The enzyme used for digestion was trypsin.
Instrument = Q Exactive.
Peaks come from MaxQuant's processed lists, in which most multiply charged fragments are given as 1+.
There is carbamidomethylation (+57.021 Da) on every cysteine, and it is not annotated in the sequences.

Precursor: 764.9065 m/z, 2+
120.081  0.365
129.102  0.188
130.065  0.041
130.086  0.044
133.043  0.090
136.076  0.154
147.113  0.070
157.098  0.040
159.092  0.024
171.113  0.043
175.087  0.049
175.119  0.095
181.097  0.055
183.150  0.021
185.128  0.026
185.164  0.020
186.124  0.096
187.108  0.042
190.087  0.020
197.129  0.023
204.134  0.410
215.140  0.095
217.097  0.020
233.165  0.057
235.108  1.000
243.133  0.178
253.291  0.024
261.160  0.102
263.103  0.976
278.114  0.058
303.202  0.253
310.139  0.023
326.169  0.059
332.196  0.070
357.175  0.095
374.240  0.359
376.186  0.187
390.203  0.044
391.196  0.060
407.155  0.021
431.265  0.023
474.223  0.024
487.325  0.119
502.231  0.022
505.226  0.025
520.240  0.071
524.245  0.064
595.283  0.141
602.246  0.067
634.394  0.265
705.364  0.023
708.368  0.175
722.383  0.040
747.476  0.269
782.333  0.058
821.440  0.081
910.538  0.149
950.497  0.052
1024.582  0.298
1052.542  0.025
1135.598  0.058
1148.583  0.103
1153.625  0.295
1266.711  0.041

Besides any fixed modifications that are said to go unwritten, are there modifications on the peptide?
Nope.

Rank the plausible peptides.
DFLENYIFLAVGK, near certain

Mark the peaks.
120.081 Imm-F; 129.102 y1-18; 130.086 y1-17; 136.076 Imm-Y; 147.113 y1; 157.098 internal VG; 171.113 internal AV; 185.128 internal LA; 186.124 y2-18; 187.108 y2-17; 204.134 y2; 215.140 internal LE-28; 233.165 internal FL-28; 235.108 a2; 243.133 internal LE; 261.160 internal FL; 263.103 b2; 278.114 internal NY; 303.202 y3; 332.196 internal FLA; 357.175 internal LEN; 374.240 y4; 376.186 b3; 390.203 internal FLE; 391.196 internal NYI; 407.155 internal ENY; 431.265 internal FLAV; 487.325 y5; 505.226 b4; 520.240 internal LENY; 602.246 b5-17; 634.394 y6; 747.476 y7; 782.333 b6; 910.538 y8; 1024.582 y9; 1153.625 y10; 1266.711 y11

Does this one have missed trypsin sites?
None present.

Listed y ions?
y1, y2, y3, y4, y5, y6, y7, y8, y9, y10 and y11.